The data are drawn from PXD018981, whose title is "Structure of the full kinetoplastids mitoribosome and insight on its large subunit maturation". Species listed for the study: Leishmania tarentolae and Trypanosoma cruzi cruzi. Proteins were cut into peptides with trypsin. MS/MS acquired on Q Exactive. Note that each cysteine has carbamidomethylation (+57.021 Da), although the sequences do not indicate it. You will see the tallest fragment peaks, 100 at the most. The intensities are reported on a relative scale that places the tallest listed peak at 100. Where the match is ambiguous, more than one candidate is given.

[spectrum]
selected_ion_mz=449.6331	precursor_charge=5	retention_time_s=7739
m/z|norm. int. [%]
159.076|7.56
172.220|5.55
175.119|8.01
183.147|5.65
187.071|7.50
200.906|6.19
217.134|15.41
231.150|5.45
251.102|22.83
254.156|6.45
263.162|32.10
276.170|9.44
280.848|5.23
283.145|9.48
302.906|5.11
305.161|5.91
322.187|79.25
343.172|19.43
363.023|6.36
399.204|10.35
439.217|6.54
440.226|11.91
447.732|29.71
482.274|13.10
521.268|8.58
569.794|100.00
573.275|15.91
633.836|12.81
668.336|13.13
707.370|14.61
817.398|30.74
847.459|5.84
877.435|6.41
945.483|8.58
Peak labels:
m/z 175.119: y1 +R
m/z 322.187: y2 +F
m/z 399.204: y6++
m/z 447.732: y7++ +P
m/z 521.268: y8++ +F
m/z 569.794: y9++ +P
m/z 633.836: y10++ +K
m/z 707.370: y11++ +F
m/z 187.071: b2 +GE
m/z 343.172: b3 +R
m/z 440.226: b4 +P
m/z 668.336: b6 +LD
m/z 305.161: y2-NH3
m/z 877.435: y7-NH3
m/z 439.217: y7-NH3++
m/z 159.076: a2
m/z 276.170: internal FK
m/z 482.274: internal RPLD
m/z 573.275: internal PGFRD
Sequence: GERPLDYFKPFPGFRDFR 99%
Precursor mass error: +0.7 ppm | Cleavages seen: 12 of 17 | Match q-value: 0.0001 | Observed mass: 2243.129 Da